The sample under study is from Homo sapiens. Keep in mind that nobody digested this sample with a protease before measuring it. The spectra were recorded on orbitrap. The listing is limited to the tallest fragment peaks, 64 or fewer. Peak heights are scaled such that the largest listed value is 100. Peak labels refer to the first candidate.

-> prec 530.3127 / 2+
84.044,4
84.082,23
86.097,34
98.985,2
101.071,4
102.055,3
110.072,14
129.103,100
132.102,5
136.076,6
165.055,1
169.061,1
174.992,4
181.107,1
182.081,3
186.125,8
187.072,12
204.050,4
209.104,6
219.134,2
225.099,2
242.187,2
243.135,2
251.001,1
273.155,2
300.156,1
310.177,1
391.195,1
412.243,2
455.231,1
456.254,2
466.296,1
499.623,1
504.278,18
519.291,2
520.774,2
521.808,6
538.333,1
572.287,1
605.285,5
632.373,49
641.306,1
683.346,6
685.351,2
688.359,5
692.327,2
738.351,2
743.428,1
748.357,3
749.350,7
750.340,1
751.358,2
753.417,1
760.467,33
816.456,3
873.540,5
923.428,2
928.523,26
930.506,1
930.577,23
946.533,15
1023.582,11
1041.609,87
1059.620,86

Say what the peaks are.
Imm-E-H2O	84.04
Imm-K-NH3	84.08
Imm-L/I	86.10
a1	102.06
y1	132.10
b2-H2O	169.06
b2	187.07
y2	219.13
b3	300.16
b7-H2O++	412.24
b8-NH3++	456.25
y4	504.28
b5-H2O	538.33
y5	632.37
y6	760.47
b8	928.52
y8	930.58
p	1059.62

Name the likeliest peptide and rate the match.
EGLKKRESL 0.99